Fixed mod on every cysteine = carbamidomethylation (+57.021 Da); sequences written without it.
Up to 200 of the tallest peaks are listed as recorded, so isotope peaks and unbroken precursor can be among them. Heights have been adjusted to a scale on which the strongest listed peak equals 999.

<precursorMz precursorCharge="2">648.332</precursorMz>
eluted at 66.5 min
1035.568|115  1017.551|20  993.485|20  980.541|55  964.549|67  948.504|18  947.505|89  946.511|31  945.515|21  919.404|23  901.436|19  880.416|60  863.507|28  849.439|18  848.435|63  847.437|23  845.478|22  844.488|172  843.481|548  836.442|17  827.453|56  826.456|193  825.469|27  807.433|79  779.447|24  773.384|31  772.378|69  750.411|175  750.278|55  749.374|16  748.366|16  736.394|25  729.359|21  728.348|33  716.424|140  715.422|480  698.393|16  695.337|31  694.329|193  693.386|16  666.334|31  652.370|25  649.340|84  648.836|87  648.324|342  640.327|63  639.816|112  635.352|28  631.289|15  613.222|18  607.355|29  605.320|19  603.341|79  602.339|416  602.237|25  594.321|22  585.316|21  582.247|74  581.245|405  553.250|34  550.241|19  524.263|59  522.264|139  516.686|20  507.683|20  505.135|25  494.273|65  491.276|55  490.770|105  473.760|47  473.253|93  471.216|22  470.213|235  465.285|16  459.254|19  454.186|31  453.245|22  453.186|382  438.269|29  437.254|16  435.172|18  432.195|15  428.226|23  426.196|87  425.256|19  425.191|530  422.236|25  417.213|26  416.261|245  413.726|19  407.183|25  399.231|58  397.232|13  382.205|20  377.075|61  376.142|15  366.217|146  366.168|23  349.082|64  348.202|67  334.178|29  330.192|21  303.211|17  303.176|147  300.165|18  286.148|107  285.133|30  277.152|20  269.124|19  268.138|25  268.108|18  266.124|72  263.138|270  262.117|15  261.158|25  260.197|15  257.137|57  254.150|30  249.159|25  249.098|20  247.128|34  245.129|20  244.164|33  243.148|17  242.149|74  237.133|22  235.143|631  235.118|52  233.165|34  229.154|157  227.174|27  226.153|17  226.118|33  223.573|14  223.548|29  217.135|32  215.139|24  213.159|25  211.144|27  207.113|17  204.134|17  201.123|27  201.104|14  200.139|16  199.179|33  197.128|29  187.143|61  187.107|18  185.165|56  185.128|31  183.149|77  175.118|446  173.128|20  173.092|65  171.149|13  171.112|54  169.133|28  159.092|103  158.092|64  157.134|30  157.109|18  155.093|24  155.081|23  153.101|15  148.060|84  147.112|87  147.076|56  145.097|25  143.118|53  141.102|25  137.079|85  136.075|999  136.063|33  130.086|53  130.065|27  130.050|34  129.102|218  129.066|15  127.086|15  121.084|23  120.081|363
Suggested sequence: (-17.03)-QGFHQLWLQR
How sure: high
Bonds covered: 7 of 9; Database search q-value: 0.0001; Protein's organism: Mus musculus; Measured neutral mass: 1294.649 Da; Stretches of unproven order: Q1-F3
Interpreted peaks: 120.081 immonium F | 121.084 immonium F 13C | 157.109 y1-H2O | 158.092 y1-NH3 | 159.092 immonium W | 175.118 y1 | 242.149 QL internal | 257.137 FH-CO internal | 266.124 HQ internal | 285.133 FH internal | 286.148 y2-NH3 | 303.176 y2 | 399.231 y3-NH3 | 416.261 y3 | 425.191 a4 | 426.196 a4 13C | 428.226 QLW internal | 432.195 b7-NH3^2 | 435.172 b4-H2O | 453.186 b4 | 454.186 b4 13C | 470.213 GFHQ internal | 471.216 GFHQ internal 13C | 490.770 y7^2 | 491.276 y7^2 13C | 553.250 a5 | 581.245 b5 | 582.247 b5 13C | 585.316 y4-NH3 | 602.339 y4 | 603.341 y4 13C | 639.816 precursor-NH3^2 | 666.334 a6 | 694.329 b6 | 695.337 b6 13C | 698.393 y5-NH3 | 715.422 y5 | 716.424 y5 13C | 826.456 y6-NH3 | 827.453 y6-NH3 13C | 843.481 y6 | 844.488 y6 13C | 880.416 b7 | 980.541 y7 | 993.485 b8

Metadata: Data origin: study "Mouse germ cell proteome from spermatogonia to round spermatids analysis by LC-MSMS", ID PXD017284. The sample is from Mus musculus. Experimental condition: material: male germ cells; fraction: fraction 5. Enzyme used for proteolysis: trypsin. The mass spectrometer used was Q Exactive HF, with HCD as the fragmentation method.